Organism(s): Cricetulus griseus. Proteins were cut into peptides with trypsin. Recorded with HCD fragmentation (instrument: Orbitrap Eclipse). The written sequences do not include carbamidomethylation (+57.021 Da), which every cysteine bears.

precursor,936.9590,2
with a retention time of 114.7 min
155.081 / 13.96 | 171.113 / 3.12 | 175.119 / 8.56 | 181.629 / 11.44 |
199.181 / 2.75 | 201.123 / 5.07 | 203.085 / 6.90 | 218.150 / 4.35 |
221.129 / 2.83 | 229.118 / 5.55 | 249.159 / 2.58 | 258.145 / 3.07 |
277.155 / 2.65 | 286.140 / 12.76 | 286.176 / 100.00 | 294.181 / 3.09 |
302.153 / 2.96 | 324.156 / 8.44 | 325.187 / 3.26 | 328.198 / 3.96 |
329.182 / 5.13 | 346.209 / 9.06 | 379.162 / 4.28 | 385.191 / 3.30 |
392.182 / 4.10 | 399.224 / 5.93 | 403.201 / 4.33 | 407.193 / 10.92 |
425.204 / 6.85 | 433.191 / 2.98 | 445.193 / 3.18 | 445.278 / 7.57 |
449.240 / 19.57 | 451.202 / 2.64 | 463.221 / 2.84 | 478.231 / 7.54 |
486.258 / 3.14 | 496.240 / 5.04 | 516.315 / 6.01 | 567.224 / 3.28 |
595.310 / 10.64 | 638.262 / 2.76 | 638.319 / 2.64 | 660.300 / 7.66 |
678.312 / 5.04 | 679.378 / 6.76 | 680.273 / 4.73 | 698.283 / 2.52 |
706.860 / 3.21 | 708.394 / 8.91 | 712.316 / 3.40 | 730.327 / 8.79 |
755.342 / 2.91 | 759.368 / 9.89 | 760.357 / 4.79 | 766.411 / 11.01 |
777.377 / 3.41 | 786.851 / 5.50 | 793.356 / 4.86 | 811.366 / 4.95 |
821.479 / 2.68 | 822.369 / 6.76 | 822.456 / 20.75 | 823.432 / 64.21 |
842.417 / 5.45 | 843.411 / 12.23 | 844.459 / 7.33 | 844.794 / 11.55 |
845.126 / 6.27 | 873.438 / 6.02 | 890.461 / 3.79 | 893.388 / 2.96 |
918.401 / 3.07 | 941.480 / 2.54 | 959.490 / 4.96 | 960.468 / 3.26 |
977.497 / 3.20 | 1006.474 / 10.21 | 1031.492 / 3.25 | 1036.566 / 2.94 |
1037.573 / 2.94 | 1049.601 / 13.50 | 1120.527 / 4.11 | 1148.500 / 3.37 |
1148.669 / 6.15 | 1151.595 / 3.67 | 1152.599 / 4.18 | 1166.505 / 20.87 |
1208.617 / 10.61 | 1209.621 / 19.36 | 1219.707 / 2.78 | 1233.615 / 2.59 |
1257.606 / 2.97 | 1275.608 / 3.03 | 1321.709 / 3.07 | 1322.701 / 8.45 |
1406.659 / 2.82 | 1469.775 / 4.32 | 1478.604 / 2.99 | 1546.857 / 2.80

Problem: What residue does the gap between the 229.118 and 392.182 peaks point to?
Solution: Gap of 163.064 observed, consistent with residue mass 163.063 for tyrosine (Y).

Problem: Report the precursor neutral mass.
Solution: From (m/z − 1.00728) × 2 we get 1871.903 Da.

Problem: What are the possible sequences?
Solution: DLYANTVLSGGTTMYPGI
Estimated confidence: very strong
Lower-ranked matches: n/a

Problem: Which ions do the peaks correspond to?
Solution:
- y2-18, 171.11
- a2, 201.12
- b2, 229.12
- internal LSG, 258.15
- y3, 286.18
- b3, 392.18
- y4, 449.24
- b4, 463.22
- b6-18, 660.30
- b6, 678.31
- b7-18, 759.37
- b7-17, 760.36
- b7, 777.38
- b8-17, 873.44
- b8, 890.46
- b9-18, 959.49
- b9-17, 960.47
- b9, 977.50
- b13-18, 1275.61
- b14-18, 1406.66

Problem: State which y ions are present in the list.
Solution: y3 and y4.

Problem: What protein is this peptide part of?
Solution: Actin, cytoplasmic 1 (ACTB, P48975), residues 292 to 309; the same sequence is also encoded elsewhere (other genes: 3).

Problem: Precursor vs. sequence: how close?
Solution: Since the calculated m/z is 936.9560, the error works out to +3.2 ppm.

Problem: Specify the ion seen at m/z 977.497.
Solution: m/z 977.497 is assigned as b9, that is, the first 9 residues (DLYANTVLS), charge 1+.